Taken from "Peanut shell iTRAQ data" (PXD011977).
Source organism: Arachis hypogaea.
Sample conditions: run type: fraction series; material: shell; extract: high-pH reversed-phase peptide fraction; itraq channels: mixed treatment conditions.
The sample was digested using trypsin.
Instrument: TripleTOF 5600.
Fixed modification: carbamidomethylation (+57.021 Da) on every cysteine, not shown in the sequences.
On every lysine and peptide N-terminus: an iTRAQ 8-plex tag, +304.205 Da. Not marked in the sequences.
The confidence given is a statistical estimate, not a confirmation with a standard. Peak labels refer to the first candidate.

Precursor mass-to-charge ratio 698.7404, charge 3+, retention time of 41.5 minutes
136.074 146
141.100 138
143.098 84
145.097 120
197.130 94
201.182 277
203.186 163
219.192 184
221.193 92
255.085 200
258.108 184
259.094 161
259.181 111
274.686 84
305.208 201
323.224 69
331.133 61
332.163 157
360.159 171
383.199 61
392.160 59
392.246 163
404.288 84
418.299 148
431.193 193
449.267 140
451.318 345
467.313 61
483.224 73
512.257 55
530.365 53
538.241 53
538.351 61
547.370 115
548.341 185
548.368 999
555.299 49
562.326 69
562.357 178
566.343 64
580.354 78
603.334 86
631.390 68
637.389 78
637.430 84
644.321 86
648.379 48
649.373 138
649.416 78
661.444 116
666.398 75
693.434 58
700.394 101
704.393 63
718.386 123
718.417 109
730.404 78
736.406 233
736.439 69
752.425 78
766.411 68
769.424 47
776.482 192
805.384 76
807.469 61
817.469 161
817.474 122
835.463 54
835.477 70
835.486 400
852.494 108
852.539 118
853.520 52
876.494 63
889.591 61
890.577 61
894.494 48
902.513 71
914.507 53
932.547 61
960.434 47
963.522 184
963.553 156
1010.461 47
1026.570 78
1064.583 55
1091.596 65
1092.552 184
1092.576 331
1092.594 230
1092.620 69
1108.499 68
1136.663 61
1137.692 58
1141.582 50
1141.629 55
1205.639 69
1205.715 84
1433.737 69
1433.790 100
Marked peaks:
  451.318 y1 +K
  548.368 y2 +P
  274.686 y2++
  661.444 y3 +I
  776.482 y4 +D
  566.343 y7++ +ELL
  392.246 b1 +S
  449.267 b2 +G
  562.357 b3 +I
  649.373 b4 +S
  736.406 b5 +S
  835.486 b6 +V
  963.553 b7 +Q
  1092.576 b8 +E
  1433.790 b11 +LLD
  718.417 b5-H2O
  817.474 b6-H2O
  1064.583 a8
Best hit: SGISSVQELLDIPK, probability 0.99
Modifications: only the fixed ones
Monoisotopic mass: 2093.2193 Da
Precursor error: -9.5 ppm
Intensity explained: 33%
Bonds covered: 12 of 13
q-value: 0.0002
Measured neutral mass: 2093.199 Da
Residues the ladder does not order: none